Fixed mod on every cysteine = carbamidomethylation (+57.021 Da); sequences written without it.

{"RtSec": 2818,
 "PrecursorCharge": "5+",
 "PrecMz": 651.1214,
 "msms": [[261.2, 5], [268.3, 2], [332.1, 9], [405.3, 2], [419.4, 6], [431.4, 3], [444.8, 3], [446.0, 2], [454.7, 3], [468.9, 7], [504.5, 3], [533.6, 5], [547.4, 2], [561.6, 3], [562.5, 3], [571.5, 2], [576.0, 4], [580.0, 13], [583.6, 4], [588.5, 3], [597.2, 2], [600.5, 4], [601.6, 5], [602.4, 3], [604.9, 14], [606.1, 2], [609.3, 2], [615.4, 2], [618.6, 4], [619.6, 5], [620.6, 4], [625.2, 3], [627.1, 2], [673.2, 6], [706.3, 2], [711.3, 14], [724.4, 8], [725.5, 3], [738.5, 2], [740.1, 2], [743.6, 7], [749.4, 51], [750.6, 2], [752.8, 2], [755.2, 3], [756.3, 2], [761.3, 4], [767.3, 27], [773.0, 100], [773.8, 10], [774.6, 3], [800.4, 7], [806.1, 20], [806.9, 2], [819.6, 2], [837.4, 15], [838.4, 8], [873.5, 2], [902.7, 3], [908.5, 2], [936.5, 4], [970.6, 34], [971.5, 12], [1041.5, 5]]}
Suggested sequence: VHVGSEDLVANNDVCQHVIVVEEYDKQR, probability 99%
Molecular formula: C138H219N41O48S; Calculated mass: 3250.5677 Da; Matched intensity: 39%; Bond coverage: 7 of 27; From protein: Probable eukaryotic initiation factor 4A (TCDM_08197, V5AST3); Position in protein: 277-304; Measured neutral mass: 3250.571 Da; Residues whose order the peaks leave open: V1-E6, N12-D25, K26-R28
What each peak is: y3 = 431.4, y17+++ = 711.3, y18+++ = 749.4, y19+++ = 773.0, b6 = 609.3, b7 = 724.4, b8 = 837.4, b9 = 936.5, b7-H2O = 706.3

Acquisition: The origin of the sample is Trypanosoma cruzi Dm28c. Sample details: strain: Dm28c; treatment: pull-down bait TcSub2. Proteolysis was carried out with trypsin. Analysis was carried out on LTQ Orbitrap XL ETD. Low-resolution MS/MS; allow 0.5 m/z on fragment masses.